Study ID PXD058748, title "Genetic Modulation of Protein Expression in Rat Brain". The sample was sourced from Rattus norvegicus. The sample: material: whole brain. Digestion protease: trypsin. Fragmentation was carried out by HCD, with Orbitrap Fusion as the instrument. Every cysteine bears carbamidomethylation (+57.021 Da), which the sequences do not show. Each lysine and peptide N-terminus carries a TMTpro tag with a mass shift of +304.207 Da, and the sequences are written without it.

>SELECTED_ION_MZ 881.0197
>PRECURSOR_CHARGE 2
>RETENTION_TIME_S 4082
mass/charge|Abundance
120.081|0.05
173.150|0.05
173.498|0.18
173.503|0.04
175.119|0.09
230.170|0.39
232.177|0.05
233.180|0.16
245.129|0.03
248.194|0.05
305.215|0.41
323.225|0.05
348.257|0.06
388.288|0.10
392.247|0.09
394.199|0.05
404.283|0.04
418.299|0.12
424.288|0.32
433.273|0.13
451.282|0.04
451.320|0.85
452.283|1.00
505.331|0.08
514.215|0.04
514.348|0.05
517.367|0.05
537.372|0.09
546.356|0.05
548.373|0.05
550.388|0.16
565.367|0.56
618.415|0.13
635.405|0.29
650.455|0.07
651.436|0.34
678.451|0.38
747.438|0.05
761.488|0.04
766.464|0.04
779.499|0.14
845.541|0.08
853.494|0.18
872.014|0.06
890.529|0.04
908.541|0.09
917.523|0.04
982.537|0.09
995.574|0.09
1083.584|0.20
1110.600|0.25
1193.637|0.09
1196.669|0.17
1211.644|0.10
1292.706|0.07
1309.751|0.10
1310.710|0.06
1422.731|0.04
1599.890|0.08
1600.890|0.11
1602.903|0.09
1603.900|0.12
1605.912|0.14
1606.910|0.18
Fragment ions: 451.32 is y1 | 550.39 is y2 | 651.44 is y3 | 766.46 is y4 | 853.49 is y5 | 982.54 is y6 | 1083.58 is y7 | 1196.67 is y8 | 1309.75 is y9 | 452.28 is b1 | 565.37 is b2 | 678.45 is b3 | 779.50 is b4 | 908.54 is b5 | 995.57 is b6 | 1110.60 is b7 | 1211.64 is b8 | 1310.71 is b9 | 761.49 is b4-H2O | 890.53 is b5-H2O | 1193.64 is b8-H2O | 1292.71 is b9-H2O | 424.29 is a1 | 537.37 is a2 | 650.46 is a3 | 872.01 is precursor-H2O++ | 120.08 is F immonium | 305.22 is tag ion
Possible peptides:
* FILTESDTVK 99%
Mass error: +1.8 ppm; Bond coverage: 9 of 9; Species: Rattus norvegicus; Residues the ladder does not order: none